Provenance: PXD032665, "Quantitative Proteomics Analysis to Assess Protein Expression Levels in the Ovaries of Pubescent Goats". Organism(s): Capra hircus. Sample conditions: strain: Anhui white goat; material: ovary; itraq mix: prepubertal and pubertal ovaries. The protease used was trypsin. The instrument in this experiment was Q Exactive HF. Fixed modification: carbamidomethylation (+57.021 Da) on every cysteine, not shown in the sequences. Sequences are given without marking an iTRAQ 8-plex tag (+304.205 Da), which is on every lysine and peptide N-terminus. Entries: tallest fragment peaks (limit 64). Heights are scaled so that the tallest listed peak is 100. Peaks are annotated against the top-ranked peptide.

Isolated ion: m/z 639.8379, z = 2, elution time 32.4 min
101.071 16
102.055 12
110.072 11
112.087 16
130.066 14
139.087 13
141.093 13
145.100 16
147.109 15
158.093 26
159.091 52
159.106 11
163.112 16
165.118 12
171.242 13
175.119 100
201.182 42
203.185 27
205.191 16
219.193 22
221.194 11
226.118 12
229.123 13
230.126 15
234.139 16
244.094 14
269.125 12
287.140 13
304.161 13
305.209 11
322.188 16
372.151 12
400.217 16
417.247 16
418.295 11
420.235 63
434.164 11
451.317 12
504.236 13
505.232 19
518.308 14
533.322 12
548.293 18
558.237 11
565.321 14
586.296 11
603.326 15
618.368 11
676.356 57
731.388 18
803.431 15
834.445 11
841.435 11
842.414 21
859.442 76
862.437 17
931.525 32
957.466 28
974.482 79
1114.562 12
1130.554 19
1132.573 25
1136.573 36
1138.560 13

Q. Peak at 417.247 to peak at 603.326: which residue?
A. The difference is 186.079, which corresponds to tryptophan (W), residue mass 186.079.

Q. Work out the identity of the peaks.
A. 175.119 (y1 +R), 304.161 (y2 +E), 417.247 (y3 +L), 603.326 (y4 +W), 731.388 (y5 +Q), 859.442 (y6 +Q), 420.235 (b1 +D), 548.293 (b2 +Q), 676.356 (b3 +Q), 862.437 (b4 +W), 158.093 (y1-NH3), 400.217 (y3-NH3), 586.296 (y4-NH3), 841.435 (y6-H2O), 842.414 (y6-NH3), 834.445 (a4), 101.071 (Imm-Q), 102.055 (Imm-E), 112.087 (Imm-R-NH3), 159.091 (Imm-W)

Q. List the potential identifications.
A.
#1 DQQWLER, 99%

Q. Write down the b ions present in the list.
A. b1, b2, b3 and b4.